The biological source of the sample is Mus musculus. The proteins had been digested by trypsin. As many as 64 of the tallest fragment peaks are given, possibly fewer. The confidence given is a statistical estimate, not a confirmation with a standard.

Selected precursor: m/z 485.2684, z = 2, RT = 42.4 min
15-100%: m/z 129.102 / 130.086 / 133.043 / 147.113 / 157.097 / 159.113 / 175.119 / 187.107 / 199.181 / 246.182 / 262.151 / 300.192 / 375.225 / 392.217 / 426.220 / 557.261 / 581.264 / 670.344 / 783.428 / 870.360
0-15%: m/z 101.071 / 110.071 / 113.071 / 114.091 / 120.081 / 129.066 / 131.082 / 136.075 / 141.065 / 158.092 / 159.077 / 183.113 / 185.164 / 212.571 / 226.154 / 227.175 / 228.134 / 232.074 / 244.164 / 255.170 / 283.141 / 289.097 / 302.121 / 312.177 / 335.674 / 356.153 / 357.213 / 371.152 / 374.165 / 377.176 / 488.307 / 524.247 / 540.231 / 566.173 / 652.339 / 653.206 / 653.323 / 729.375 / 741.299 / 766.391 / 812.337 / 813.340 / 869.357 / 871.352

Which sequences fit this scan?
SVIIMNHR (prob. 0.99)

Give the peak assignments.
  159.113 a2
  670.344 y5
  557.261 y4
  783.428 y6
  187.107 b2
  175.119 y1
  199.181 II-28 internal
  300.192 b3
  426.220 y3
  392.217 y6^2
  335.674 y5^2
  227.175 II internal
  110.071 immonium H
  158.092 y1-17
  540.231 y4-17
  653.323 y5-17
  312.177 y2

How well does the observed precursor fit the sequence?
Calculated m/z 485.2686 implies an error of -0.3 ppm.

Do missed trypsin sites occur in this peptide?
No missed sites.

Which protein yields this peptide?
Lysocardiolipin acyltransferase 1 (Lclat1, Q3UN02), residues 79 to 86.